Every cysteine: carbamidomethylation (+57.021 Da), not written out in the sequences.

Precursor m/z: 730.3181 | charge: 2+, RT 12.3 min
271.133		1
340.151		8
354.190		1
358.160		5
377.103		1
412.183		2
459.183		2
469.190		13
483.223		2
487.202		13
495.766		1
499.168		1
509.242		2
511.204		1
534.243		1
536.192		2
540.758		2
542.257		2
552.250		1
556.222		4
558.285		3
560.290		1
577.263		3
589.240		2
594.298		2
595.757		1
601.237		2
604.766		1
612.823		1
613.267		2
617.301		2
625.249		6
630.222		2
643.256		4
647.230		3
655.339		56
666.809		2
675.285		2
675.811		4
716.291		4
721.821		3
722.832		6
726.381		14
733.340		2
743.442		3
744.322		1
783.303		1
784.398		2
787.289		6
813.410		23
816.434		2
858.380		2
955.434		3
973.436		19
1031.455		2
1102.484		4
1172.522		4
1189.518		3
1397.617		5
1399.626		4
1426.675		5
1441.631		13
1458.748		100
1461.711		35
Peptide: [+27.9949]-LESECSAPGEQPK
Estimated confidence: 90%
Formula: C59H94N16O25S | Calculated mass: 1458.6297 Da | Precursor error: -5.5 ppm | Bonds covered: 7 of 12 | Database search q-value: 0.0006 | Stretches of unproven order: L1-E2, G9-K13
Explained peaks: {"b2": 271.13, "b3-18": 340.15, "b3": 358.16, "internal PGEQ": 412.18, "b4-18": 469.19, "b4": 487.20, "y5": 558.29, "b5": 647.23, "y6": 655.34, "p-17^2+": 721.82, "y7": 726.38, "b7-18": 787.29, "y8": 813.41, "y9-18": 955.43, "y9": 973.44, "y10": 1102.48, "y11": 1189.52}

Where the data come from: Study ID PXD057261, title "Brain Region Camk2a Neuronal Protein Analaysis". Sampled organism(s): Mus musculus. Sample conditions: extract: BONCAT-labelled protein enrichment (DBCO beads). The digestion used trypsin. Instrument for these spectra: timsTOF Pro.